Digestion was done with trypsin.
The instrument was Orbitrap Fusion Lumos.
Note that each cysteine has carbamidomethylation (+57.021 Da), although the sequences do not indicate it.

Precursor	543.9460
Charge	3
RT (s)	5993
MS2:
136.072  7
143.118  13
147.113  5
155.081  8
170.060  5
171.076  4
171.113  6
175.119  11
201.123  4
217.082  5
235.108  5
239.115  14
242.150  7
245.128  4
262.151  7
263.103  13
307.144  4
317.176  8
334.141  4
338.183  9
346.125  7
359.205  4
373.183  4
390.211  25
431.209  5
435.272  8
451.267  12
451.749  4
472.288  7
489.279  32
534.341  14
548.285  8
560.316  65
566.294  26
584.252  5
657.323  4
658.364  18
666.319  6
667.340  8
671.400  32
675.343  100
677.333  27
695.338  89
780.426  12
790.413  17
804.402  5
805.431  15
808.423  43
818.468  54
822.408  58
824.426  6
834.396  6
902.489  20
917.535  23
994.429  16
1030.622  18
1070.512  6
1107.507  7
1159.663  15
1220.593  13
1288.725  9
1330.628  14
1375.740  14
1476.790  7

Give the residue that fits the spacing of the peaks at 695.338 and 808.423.
The peaks are 113.085 apart, matching leucine or isoleucine (L/I) with residue mass 113.084.

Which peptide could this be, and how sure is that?
HTVIDELFDAVQSR
Probability correct: 0.99

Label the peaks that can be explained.
| m/z | ion |
|---|---|
| 143.118 | AV-CO internal |
| 171.113 | AV internal |
| 175.119 | y1 |
| 201.123 | TV internal |
| 235.108 | FD-CO internal |
| 239.115 | b2 |
| 245.128 | y2-NH3 |
| 262.151 | y2 |
| 263.103 | FD internal |
| 334.141 | FDA internal |
| 338.183 | b3 |
| 373.183 | y3-NH3 |
| 390.211 | y3 |
| 451.267 | b4 |
| 489.279 | y4 |
| 548.285 | b5-H2O |
| 560.316 | y5 |
| 566.294 | b5 |
| 667.340 | a6 |
| 675.343 | y6 |
| 677.333 | b6-H2O |
| 695.338 | b6 |
| 780.426 | a7 |
| 790.413 | b7-H2O |
| 804.402 | y7-H2O |
| 808.423 | b7 |
| 822.408 | y7 |
| 1070.512 | b9 |
Likely co-fragmented peptide: GPTSEELVFHVLFR, charge 3, m/z 544.29; its peaks: b2 155.081, y3 435.272, y4 534.341, y5 671.400, y6 818.468, y7 917.535, y8 1030.622, y9 1159.663, y11 1375.740, y12 1476.790